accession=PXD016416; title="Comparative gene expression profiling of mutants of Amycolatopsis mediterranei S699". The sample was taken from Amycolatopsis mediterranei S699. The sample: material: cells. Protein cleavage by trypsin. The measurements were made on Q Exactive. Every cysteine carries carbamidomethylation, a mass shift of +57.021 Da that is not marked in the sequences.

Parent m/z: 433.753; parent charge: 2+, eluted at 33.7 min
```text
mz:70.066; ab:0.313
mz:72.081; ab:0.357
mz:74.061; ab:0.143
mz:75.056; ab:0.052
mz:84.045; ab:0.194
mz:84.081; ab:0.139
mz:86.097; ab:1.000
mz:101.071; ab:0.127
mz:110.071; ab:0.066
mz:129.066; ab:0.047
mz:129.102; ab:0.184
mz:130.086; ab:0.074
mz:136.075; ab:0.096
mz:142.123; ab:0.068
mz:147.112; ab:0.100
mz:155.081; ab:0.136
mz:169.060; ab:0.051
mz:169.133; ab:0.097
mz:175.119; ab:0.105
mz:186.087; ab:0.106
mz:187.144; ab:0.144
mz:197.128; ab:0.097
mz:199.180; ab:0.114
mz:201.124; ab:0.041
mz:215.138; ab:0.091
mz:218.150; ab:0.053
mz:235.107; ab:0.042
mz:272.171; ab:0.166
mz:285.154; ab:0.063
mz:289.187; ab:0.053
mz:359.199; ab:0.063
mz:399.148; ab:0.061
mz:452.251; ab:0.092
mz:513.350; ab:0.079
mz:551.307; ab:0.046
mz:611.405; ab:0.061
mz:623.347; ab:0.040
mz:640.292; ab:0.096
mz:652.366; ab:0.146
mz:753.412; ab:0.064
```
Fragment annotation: 147.11: y1 +K, 218.15: y2 +A, 289.19: y3 +A, 452.25: y4 +Y, 652.37: y6 +TV, 753.41: y7 +T, 215.14: b2 +LT, 129.10: y1-18, 130.09: y1-17, 201.12: y2-17, 197.13: b2-18, 187.14: a2, 235.11: int. YA, 72.08: immonium V, 74.06: immonium T, 84.08: immonium K-17, 86.10: immonium L/I, 136.08: immonium Y
Best candidate: LTTVYAAK
ID confidence: confident, 99%
Alternatives: n/a
Modifications: none
Monoisotopic mass: 865.4909 Da
Matched intensity: 58%
Bond coverage: 6 of 7
Organism: Amycolatopsis mediterranei
Precursor neutral mass: 865.491 Da